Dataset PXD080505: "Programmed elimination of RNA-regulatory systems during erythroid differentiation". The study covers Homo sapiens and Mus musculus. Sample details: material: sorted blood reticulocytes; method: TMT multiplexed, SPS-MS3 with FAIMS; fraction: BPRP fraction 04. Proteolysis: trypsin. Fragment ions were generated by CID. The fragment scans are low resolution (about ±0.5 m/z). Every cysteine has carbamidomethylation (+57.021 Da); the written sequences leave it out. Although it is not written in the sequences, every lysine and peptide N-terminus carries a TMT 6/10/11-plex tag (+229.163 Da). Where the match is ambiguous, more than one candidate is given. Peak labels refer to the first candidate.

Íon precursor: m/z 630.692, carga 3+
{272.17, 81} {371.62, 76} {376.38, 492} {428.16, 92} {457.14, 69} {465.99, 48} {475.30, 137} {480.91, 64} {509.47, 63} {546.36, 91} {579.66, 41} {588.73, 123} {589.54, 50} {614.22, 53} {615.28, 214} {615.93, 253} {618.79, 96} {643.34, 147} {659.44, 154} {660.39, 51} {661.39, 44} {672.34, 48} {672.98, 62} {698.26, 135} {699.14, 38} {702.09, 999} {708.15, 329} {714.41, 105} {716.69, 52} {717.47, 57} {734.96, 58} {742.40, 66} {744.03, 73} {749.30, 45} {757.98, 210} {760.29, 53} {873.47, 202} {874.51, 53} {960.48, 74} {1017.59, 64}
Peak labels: 376.38 -> y1 | 465.99 -> y7++ | 475.30 -> y2 | 480.91 -> b7++ | 509.47 -> y8++ | 546.36 -> y3 | 588.73 -> b9++ | 615.28 -> b10-H2O++ | 643.34 -> y4 | 659.44 -> b4 | 660.39 -> b4 M+1 | 672.98 -> b11++ | 708.15 -> b12++ | 714.41 -> y5 | 742.40 -> b5-H2O | 757.98 -> b13++ | 760.29 -> b5 | 873.47 -> b6 | 874.51 -> b6 M+1 | 960.48 -> b7 | 1017.59 -> y8
Sequence: TQTVTISDTAN[Ammonia-loss]AVK (leaning)